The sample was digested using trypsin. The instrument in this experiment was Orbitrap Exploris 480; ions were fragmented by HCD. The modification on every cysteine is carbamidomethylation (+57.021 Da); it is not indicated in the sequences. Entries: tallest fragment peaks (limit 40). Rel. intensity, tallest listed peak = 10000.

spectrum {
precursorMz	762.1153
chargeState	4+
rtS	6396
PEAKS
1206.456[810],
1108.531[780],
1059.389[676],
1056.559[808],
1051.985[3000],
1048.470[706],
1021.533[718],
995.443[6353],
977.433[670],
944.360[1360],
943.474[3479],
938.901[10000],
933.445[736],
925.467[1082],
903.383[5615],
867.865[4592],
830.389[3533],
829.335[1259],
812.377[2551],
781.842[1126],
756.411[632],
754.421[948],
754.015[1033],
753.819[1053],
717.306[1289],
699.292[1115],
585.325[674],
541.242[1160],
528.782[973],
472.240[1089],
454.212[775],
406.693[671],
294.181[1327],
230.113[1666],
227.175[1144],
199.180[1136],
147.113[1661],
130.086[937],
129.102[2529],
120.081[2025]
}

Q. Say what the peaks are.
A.
- 120.081: imm(F)
- 129.102: y1-18
- 130.086: y1-17
- 147.113: y1
- 199.180: int LI-28
- 227.175: int LI
- 230.113: b2
- 294.181: y2
- 454.212: y3
- 541.242: y4
- 699.292: b7-18
- 717.306: b7
- 781.842: y12^2+
- 812.377: b8-18
- 829.335: y6
- 830.389: b8
- 867.865: y14^2+
- 903.383: y15^2+
- 925.467: b9-18
- 938.901: y16^2+
- 943.474: b9
- 944.360: y7
- 995.443: y17^2+
- 1051.985: y18^2+
- 1056.559: b10
- 1059.389: y8
- 1108.531: y19^2+
- 1206.456: y9

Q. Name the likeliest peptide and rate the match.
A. {"TQAEEGTLIILAAGDRSLFDDCQSCFK": "99%"}

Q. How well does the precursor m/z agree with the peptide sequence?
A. The calculated m/z comes out at 762.1128, for an error of +3.3 ppm.

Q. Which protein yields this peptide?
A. Cytokine-like nuclear factor N-PAC (LOC113502935, A0A7E5WIG1), residues 366 to 392.

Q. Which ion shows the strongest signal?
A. You are looking at y16^2+ at m/z 938.901, which corresponds to the last 16 residues (AAGDRSLFDDCQSCFK), charge 2+.